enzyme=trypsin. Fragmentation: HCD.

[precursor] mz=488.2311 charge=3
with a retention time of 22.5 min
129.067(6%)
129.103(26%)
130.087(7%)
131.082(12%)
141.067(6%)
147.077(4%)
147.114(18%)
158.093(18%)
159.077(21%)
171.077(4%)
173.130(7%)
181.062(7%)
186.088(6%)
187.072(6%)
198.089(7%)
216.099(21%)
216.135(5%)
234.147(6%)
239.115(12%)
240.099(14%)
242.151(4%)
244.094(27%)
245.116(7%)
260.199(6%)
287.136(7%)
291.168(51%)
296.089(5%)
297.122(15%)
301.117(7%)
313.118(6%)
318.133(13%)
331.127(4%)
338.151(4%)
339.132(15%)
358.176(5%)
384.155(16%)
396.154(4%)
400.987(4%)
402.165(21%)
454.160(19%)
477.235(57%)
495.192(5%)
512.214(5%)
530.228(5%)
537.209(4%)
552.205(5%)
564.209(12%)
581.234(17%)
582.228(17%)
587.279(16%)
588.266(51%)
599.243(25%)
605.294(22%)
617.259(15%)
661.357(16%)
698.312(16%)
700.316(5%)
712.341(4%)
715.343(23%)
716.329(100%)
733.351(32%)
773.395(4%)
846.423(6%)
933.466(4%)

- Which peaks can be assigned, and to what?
  * 147.114 = y1
* 234.147 = y2
* 291.168 = y3
* 477.235 = y5
* 605.294 = y6
* 733.351 = y7
* 933.466 = y9
* 159.077 = b2
* 216.099 = b3
* 287.136 = b4
* 402.165 = b5
* 530.228 = b6
* 617.259 = b7
* 129.103 = y1-H2O
* 130.087 = y1-NH3
* 216.135 = y2-H2O
* 587.279 = y6-H2O
* 588.266 = y6-NH3
* 715.343 = y7-H2O
* 716.329 = y7-NH3
* 358.176 = y7-H2O^2
* 141.067 = b2-H2O
* 198.089 = b3-H2O
* 384.155 = b5-H2O
* 512.214 = b6-H2O
* 599.243 = b7-H2O
* 131.082 = a2
* 129.067 = int. GA
* 158.093 = int. QG-CO
* 186.088 = int. QG
* 187.072 = int. AD
* 242.151 = int. LQ
* 244.094 = int. DQ
* 301.117 = int. GGAD
* 313.118 = int. DQS-H2O
* 331.127 = int. DQS

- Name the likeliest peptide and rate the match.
  TGGADQSLQQGEGSK
Chance of being right: 99%
Other candidates: -

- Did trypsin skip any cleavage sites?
  The peptide contains none.

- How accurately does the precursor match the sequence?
  m/z calculated: 488.2305. Resulting error: +1.3 ppm.

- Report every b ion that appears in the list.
  b2, b3, b4, b5, b6 and b7.